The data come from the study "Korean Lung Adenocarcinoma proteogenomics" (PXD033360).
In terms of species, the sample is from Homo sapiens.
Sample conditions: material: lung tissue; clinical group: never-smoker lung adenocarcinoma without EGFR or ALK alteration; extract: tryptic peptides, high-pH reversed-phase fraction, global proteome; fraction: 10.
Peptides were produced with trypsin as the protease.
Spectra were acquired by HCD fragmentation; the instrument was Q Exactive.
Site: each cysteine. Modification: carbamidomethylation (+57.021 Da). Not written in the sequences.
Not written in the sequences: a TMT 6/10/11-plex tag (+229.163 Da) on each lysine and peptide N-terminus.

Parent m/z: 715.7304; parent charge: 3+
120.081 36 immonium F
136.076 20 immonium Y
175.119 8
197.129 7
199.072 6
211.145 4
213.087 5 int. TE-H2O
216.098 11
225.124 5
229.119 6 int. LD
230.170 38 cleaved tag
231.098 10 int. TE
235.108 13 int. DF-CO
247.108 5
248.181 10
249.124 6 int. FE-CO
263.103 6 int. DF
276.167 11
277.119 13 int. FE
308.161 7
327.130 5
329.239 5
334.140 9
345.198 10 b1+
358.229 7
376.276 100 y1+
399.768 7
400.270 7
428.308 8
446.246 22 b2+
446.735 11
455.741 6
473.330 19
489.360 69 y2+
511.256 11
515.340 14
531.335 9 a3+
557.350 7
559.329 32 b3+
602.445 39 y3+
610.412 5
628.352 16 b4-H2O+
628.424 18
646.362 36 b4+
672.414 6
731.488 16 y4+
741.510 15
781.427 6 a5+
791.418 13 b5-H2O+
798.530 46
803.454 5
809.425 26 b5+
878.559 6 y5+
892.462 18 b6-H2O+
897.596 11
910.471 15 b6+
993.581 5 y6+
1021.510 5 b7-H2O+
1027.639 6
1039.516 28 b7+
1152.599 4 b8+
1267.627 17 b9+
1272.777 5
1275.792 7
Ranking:
#1 DTISYTELDFELIK: 99%
Elemental formula: C93[13C]8H159N17[15N]2O31 | Monoisotopic mass: 2144.1658 Da | Precursor mass error: +1.6 ppm | Explained intensity: 67% | Measured neutral mass: 2144.169 Da | Residues whose order the peaks leave open: none